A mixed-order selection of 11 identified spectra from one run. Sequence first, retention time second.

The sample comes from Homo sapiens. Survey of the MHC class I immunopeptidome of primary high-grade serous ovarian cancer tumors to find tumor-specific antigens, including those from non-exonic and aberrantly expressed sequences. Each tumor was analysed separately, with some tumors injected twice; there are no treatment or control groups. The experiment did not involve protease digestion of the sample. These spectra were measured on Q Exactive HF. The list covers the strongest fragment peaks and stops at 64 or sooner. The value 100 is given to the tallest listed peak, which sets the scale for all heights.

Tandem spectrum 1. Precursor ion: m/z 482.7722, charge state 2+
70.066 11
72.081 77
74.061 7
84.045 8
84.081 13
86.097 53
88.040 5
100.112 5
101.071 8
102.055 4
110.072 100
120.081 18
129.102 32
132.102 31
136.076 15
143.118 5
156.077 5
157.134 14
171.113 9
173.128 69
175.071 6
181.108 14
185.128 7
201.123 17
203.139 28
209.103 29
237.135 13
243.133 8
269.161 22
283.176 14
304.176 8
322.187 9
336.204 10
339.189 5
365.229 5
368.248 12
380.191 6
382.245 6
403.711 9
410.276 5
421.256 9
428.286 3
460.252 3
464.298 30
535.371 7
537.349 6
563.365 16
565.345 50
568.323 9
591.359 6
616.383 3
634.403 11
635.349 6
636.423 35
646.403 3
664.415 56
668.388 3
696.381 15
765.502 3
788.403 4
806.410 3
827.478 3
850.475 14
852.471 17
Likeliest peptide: HAIVFQHI
Certainty: 0.99
Interpreted peaks:
| m/z | ion |
|---|---|
| 110.072 | imm(H) |
| 72.081 | imm(V) |
| 86.097 | imm(L/I) |
| 132.102 | y1 |
| 209.103 | b2 |
| 269.161 | y2 |
| 120.081 | imm(F) |
| 696.381 | b6 |
| 181.108 | a2 |
| 568.323 | b5 |
| 322.187 | b3 |
| 421.256 | b4 |
| 101.071 | imm(Q) |
| 84.045 | imm(Q-17) |
| 304.176 | b3-18 |
| 380.191 | y3-17 |
| 827.478 | y7 |
| 668.388 | a6 |
Further peaks fit a co-eluting peptide: TVKVHVVAL, 2+, precursor 483.31. Ions: b2 201.123, y2 203.139, b4 428.286, b5 565.345, b6 664.415, y7 765.502
Eluted at 39.7 min

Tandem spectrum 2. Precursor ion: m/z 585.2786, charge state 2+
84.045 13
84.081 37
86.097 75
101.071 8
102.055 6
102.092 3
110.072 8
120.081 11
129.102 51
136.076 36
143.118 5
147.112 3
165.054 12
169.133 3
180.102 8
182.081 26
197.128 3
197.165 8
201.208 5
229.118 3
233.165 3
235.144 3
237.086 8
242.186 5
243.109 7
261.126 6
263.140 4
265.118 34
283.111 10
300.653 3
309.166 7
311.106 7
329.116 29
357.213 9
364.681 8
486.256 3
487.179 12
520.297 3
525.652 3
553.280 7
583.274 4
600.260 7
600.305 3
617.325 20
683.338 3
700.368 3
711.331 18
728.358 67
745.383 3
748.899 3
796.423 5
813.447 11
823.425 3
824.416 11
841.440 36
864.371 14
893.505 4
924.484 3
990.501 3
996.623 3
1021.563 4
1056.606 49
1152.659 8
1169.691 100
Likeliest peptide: KIDENQLM(+15.99)Y
Certainty: 0.99
Interpreted peaks:
| m/z | ion |
|---|---|
| 86.097 | imm(L/I) |
| 728.358 | b6 |
| 84.081 | imm(K-17) |
| 841.440 | b7 |
| 136.076 | imm(Y) |
| 265.118 | y2-64 |
| 329.116 | y2 |
| 182.081 | y1 |
| 711.331 | b6-17 |
| 864.371 | y7-64 |
| 84.045 | imm(E-18) |
| 487.179 | internal DENQ |
| 813.447 | a7 |
| 824.416 | b7-17 |
| 357.213 | b3 |
| 364.681 | b6(2+) |
| 101.071 | imm(Q) |
| 553.280 | precursor-64(2+) |
| 311.106 | y2-18 |
| 102.055 | imm(E) |
| 242.186 | b2 |
| 583.274 | b5-17 |
| 486.256 | b4 |
| 300.653 | b5(2+) |
| 823.425 | b7-18 |
Eluted at 35.0 min

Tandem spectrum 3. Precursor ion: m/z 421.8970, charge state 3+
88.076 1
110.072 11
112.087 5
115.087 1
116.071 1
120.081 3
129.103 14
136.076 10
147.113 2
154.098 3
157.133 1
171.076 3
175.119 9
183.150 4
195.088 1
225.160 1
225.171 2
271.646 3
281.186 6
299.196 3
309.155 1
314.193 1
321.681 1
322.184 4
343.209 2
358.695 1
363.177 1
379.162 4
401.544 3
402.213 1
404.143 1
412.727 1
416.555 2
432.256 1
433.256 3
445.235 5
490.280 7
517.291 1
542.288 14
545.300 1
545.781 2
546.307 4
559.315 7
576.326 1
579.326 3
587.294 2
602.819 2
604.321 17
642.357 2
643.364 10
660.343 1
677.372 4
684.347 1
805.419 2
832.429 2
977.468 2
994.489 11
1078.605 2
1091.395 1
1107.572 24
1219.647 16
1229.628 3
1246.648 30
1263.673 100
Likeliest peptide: RLYGNTPMRR
Certainty: 0.99
Interpreted peaks:
| m/z | ion |
|---|---|
| 1263.673 | precursor |
| 1107.572 | y9 |
| 604.321 | b5 |
| 542.288 | y4-17 |
| 994.489 | y8 |
| 136.076 | imm(Y) |
| 175.119 | y1 |
| 490.280 | b4 |
| 559.315 | y4 |
| 112.087 | imm(R-17) |
| 445.235 | y3-17 |
| 433.256 | b3 |
| 271.646 | y4-17(2+) |
| 545.781 | y9-17(2+) |
| 642.357 | y5-18 |
| 587.294 | b5-17 |
| 977.468 | y8-17 |
| 314.193 | y2-17 |
| 576.326 | a5 |
| 321.681 | y5-18(2+) |
Eluted at 26.3 min

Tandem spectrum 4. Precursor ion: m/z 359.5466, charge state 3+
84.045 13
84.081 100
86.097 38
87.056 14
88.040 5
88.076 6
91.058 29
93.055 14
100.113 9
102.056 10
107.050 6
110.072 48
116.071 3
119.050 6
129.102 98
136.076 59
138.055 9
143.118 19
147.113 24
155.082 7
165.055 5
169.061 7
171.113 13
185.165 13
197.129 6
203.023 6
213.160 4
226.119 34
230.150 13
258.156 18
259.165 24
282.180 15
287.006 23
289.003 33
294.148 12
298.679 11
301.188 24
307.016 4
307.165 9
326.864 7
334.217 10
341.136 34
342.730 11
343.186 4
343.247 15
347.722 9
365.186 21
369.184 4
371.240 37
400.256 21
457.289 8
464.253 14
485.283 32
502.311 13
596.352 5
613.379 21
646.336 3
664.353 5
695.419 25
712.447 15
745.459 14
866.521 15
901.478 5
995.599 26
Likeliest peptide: RTLNKVAM(+15.99)K
Certainty: 0.99
Interpreted peaks:
| m/z | ion |
|---|---|
| 84.081 | imm(K-17) |
| 129.102 | y1-18 |
| 86.097 | imm(L/I) |
| 371.240 | b3 |
| 485.283 | b4 |
| 695.419 | b6-17 |
| 301.188 | y3-64 |
| 147.113 | y1 |
| 613.379 | b5 |
| 365.186 | y3 |
| 400.256 | y4-64 |
| 258.156 | b2 |
| 712.447 | b6 |
| 866.521 | b8-64 |
| 343.247 | a3 |
| 87.056 | imm(N) |
| 464.253 | y4 |
| 230.150 | y2-64 |
| 294.148 | y2 |
| 298.679 | b5-17(2+) |
| 347.722 | b6-18(2+) |
| 457.289 | a4 |
| 596.352 | b5-17 |
Eluted at 16.0 min

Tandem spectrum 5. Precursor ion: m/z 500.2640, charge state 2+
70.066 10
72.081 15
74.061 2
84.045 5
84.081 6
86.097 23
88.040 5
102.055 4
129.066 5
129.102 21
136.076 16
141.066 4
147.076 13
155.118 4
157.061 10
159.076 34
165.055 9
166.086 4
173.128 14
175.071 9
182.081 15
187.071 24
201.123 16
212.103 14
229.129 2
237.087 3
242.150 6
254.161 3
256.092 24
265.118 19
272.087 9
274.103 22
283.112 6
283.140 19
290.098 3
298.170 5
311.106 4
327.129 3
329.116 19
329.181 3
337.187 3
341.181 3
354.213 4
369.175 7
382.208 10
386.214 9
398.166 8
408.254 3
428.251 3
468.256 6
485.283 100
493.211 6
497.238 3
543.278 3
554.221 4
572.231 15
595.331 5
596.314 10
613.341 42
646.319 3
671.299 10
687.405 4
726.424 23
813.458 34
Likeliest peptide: DASLQPRNV
Certainty: 0.99
Interpreted peaks:
| m/z | ion |
|---|---|
| 485.283 | y4 |
| 613.341 | y5 |
| 159.076 | a2 |
| 813.458 | y7 |
| 187.071 | b2 |
| 256.092 | b3-18 |
| 86.097 | imm(L/I) |
| 726.424 | y6 |
| 274.103 | b3 |
| 201.123 | internal SL |
| 72.081 | imm(V) |
| 173.128 | internal SL-28 |
| 70.066 | imm(P) |
| 596.314 | y5-17 |
| 369.175 | b4-18 |
| 242.150 | internal LQ |
| 468.256 | y4-17 |
| 88.040 | a1 |
| 84.045 | imm(Q-17) |
| 497.238 | b5-18 |
| 254.161 | internal PR |
| 329.181 | internal SLQ |
Eluted at 30.5 min

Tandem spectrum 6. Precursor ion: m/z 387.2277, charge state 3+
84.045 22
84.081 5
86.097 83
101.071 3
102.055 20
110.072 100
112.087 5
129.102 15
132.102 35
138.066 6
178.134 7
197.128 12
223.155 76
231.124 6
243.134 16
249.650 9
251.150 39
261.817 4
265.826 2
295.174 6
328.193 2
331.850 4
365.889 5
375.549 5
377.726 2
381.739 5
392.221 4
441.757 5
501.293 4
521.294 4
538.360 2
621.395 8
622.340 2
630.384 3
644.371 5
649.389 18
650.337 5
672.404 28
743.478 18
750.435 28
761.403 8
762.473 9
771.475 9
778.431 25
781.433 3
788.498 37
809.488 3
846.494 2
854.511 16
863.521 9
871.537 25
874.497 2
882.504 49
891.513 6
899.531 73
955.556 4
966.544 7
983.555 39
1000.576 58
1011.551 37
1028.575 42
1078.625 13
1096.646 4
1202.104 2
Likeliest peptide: HIKHRVQEL
Certainty: 0.99
Interpreted peaks:
| m/z | ion |
|---|---|
| 110.072 | imm(H) |
| 86.097 | imm(L/I) |
| 223.155 | a2 |
| 899.531 | b7 |
| 1000.576 | a8 |
| 882.504 | b7-17 |
| 1028.575 | b8 |
| 251.150 | b2 |
| 1011.551 | b8-17 |
| 132.102 | y1 |
| 672.404 | b5 |
| 871.537 | a7 |
| 84.045 | imm(E-18) |
| 102.055 | imm(E) |
| 743.478 | a6 |
| 243.134 | y2-18 |
| 249.650 | b4-18(2+) |
| 771.475 | b6 |
| 891.513 | y7-18 |
| 441.757 | b7-17(2+) |
| 644.371 | y5 |
| 84.081 | imm(K-17) |
| 112.087 | imm(R-17) |
| 521.294 | internal HRVQ |
| 101.071 | imm(Q) |
| 781.433 | y6 |
| 328.193 | b5-17(2+) |
| 377.726 | b6-17(2+) |
Eluted at 23.4 min

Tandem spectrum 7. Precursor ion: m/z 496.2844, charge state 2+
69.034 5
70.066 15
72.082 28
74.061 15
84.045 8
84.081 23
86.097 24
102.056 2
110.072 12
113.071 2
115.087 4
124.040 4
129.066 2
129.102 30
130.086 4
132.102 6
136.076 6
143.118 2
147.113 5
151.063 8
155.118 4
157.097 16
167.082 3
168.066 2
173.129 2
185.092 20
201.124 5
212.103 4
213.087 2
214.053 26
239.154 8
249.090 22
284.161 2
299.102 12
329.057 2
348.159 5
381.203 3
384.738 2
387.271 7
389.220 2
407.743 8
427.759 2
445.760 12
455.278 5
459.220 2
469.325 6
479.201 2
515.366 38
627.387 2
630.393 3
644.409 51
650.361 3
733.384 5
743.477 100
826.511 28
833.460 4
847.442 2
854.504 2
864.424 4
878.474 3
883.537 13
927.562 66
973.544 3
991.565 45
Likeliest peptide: TM(+15.99)VEKRVL
Certainty: 0.99
Interpreted peaks:
| m/z | ion |
|---|---|
| 743.477 | y6 |
| 644.409 | y5 |
| 991.565 | precursor |
| 515.366 | y4 |
| 826.511 | y7-64 |
| 72.082 | imm(V) |
| 86.097 | imm(L/I) |
| 84.081 | imm(K-17) |
| 249.090 | b2 |
| 185.092 | b2-64 |
| 74.061 | a1 |
| 445.760 | y7(2+) |
| 84.045 | imm(E-18) |
| 387.271 | y3 |
| 132.102 | y1 |
| 348.159 | b3 |
| 381.203 | b6(2+) |
| 284.161 | b3-64 |
| 627.387 | y5-17 |
| 102.056 | imm(E) |
Eluted at 28.0 min

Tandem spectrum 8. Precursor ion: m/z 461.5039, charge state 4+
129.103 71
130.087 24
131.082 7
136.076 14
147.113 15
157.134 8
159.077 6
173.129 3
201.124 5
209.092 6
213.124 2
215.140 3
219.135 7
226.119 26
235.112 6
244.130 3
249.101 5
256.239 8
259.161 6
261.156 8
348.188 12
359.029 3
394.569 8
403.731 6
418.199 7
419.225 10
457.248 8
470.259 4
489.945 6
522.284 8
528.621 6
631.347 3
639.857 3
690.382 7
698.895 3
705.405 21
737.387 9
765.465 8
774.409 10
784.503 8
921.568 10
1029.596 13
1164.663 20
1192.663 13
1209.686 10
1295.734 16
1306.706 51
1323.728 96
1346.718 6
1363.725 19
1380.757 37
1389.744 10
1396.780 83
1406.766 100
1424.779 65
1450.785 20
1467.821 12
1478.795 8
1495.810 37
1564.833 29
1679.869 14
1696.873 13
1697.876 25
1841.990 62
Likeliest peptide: LTYRRRLSYNTASNK
Certainty: 0.99
Interpreted peaks:
| m/z | ion |
|---|---|
| 1406.766 | b11-18 |
| 1323.728 | b10 |
| 1396.780 | a11 |
| 129.103 | y1-18 |
| 1424.779 | b11 |
| 1306.706 | b10-17 |
| 1495.810 | b12 |
| 1564.833 | b13-18 |
| 130.087 | y1-17 |
| 1295.734 | a10 |
| 147.113 | y1 |
| 136.076 | imm(Y) |
| 1679.869 | b14-17 |
| 1192.663 | b9-17 |
| 1029.596 | b8-17 |
| 1467.821 | a12 |
| 348.188 | y3 |
| 419.225 | y4 |
| 1209.686 | b9 |
| 457.248 | precursor-17(4+) |
| 1478.795 | b12-17 |
| 261.156 | y2 |
| 131.082 | y2(2+) |
| 159.077 | internal AS |
| 201.124 | internal LS |
| 244.130 | y2-17 |
| 215.140 | b2 |
| 173.129 | internal LS-28 |
Eluted at 27.0 min

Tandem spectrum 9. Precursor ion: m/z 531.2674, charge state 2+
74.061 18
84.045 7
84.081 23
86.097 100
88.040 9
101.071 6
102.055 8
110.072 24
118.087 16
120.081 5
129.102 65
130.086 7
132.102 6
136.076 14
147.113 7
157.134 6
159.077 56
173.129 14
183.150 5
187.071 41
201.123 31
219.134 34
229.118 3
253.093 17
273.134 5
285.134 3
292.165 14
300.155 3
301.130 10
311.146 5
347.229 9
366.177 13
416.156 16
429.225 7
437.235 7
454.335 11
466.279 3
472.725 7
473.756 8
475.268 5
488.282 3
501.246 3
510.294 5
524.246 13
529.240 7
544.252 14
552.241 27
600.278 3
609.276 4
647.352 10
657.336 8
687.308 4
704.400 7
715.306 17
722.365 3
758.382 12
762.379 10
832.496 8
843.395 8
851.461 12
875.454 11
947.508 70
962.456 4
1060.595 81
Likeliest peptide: DALDHYKTV
Certainty: 0.99
Interpreted peaks:
| m/z | ion |
|---|---|
| 86.097 | imm(L/I) |
| 159.077 | a2 |
| 187.071 | b2 |
| 219.134 | y2 |
| 201.123 | y2-18 |
| 552.241 | b5 |
| 110.072 | imm(H) |
| 84.081 | imm(K-17) |
| 74.061 | imm(T) |
| 253.093 | internal DH |
| 715.306 | b6 |
| 118.087 | y1 |
| 416.156 | internal DHY |
| 292.165 | internal YK |
| 136.076 | imm(Y) |
| 544.252 | internal DHYK |
| 366.177 | internal LDH |
| 524.246 | a5 |
| 762.379 | y6 |
| 301.130 | internal HY |
| 647.352 | y5 |
| 88.040 | a1 |
| 347.229 | y3 |
| 473.756 | y8(2+) |
| 843.395 | b7 |
| 529.240 | internal LDHY |
| 429.225 | y7-18(2+) |
| 472.725 | b8(2+) |
| 273.134 | internal HY-28 |
| 510.294 | y4 |
| 687.308 | a6 |
| 300.155 | b3 |
| 229.118 | internal LD |
Eluted at 32.5 min

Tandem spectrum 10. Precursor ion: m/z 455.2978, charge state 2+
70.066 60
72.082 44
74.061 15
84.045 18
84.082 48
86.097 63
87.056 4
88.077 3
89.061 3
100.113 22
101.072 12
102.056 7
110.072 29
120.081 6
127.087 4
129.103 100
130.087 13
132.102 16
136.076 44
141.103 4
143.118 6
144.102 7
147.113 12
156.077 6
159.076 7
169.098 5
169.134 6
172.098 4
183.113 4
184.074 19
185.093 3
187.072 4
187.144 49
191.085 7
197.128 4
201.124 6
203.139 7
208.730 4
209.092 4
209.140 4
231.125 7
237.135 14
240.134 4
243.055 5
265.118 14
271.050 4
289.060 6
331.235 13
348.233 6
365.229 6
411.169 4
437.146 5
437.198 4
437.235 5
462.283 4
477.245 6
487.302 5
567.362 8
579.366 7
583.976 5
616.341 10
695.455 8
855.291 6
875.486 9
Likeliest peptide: TLKHVKAL
Certainty: 0.99
Interpreted peaks:
| m/z | ion |
|---|---|
| 86.097 | imm(L/I) |
| 187.144 | a2 |
| 84.082 | imm(K-17) |
| 72.082 | imm(V) |
| 110.072 | imm(H) |
| 132.102 | y1 |
| 74.061 | a1 |
| 331.235 | y3 |
| 567.362 | y5 |
| 695.455 | y6 |
| 203.139 | y2 |
| 579.366 | b5 |
| 348.233 | y6(2+) |
| 365.229 | internal KHV |
| 462.283 | b4-18 |
| 197.128 | b2-18 |
Eluted at 26.1 min

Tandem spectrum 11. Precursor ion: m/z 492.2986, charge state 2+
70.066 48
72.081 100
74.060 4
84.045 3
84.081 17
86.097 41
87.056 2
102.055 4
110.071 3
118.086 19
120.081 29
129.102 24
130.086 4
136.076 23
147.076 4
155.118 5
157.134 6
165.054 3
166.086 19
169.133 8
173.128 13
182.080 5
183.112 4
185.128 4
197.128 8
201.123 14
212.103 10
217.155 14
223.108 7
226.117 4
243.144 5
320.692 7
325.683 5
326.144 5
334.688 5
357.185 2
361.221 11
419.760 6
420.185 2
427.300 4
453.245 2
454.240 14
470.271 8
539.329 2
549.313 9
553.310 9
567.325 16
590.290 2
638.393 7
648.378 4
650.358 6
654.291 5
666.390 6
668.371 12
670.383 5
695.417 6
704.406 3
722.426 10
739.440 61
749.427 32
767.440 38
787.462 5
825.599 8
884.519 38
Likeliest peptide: VPNNKITVV
Certainty: 0.99
Interpreted peaks:
| m/z | ion |
|---|---|
| 72.081 | imm(V) |
| 739.440 | a7 |
| 70.066 | imm(P) |
| 86.097 | imm(L/I) |
| 884.519 | y8 |
| 767.440 | b7 |
| 749.427 | b7-18 |
| 118.086 | y1 |
| 84.081 | imm(K-17) |
| 567.325 | internal PNNKI |
| 217.155 | y2 |
| 201.123 | internal TV |
| 454.240 | internal PNNK |
| 173.128 | internal TV-28 |
| 668.371 | internal PNNKIT |
| 212.103 | internal PN |
| 553.310 | b5 |
| 169.133 | a2 |
| 197.128 | b2 |
| 470.271 | internal NNKI |
| 638.393 | a6 |
| 666.390 | b6 |
| 787.462 | y7 |
| 243.144 | internal NK |
| 326.144 | internal PNN |
| 648.378 | b6-18 |
| 183.112 | internal TV-18 |
| 74.060 | imm(T) |
| 87.056 | imm(N) |
| 357.185 | internal NNK |
Eluted at 34.9 min